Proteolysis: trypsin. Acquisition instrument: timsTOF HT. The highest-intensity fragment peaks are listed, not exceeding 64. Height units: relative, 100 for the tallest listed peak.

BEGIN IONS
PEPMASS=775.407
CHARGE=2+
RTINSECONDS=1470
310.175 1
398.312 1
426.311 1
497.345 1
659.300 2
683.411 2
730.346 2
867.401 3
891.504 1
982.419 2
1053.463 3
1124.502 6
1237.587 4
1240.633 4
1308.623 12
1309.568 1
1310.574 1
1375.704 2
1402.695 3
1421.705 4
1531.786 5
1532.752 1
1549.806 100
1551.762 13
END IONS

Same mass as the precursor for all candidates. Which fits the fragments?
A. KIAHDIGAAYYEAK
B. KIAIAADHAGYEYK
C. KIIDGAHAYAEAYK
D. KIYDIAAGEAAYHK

Answer B: KIAIAADHAGYEYK. Compare the matched b and y ions: 3 for A, 15 for B, 4 for C and 2 for D.

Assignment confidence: 99%
Ions assigned: precursor (1549.806), y12 (1308.623), y10 (1124.502), b12 (1240.633), y13 (1421.705), y11 (1237.587), y7 (867.401), y9 (1053.463), y5 (659.300), y6 (730.346), y8 (982.419), b7 (683.411), b5 (497.345), a4 (398.312), b4 (426.311), y2 (310.175), b9 (891.504)